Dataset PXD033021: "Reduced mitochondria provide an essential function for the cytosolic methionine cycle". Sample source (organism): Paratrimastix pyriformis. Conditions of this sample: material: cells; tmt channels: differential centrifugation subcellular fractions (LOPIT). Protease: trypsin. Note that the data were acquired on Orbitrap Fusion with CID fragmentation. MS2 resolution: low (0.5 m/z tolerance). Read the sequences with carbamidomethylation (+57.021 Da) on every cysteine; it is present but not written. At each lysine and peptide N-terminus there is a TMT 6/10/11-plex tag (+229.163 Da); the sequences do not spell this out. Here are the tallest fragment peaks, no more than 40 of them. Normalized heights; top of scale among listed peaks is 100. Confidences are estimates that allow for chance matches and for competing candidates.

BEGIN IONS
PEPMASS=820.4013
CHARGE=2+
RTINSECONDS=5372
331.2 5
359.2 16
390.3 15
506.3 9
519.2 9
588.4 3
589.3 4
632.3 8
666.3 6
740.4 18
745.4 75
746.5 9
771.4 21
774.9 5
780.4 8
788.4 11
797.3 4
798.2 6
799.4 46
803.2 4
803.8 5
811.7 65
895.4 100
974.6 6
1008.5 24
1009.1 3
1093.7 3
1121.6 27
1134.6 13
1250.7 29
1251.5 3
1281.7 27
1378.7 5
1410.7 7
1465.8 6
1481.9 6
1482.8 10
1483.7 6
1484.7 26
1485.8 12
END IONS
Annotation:
331.2  a_1
359.2  b_1
390.3  y_3
506.3  b_2
519.2  y_4
632.3  y_5
666.3  b_3
745.4  y_6
746.5  y_6 isotope
780.4  b_4
811.7  precursor-H2O++
895.4  b_5
974.6  y_8
1008.5  b_6
1093.7  a_7
1121.6  b_7
1134.6  y_9
1250.7  b_8
1281.7  y_10
1378.7  b_9
1465.8  b_10
Peptide call: EFCNDLIEQSR
Certainty: near certain
Formula: C66[13C]4H111N18[15N]O24S; Theoretical neutral mass: 1638.7875 Da; Error: +0.4 ppm; Bond coverage: 10 of 10; Source protein: Dynein heavy chain 17 (PAPYR_7802, A0ABQ8UEL3); Observed mass: 1638.788 Da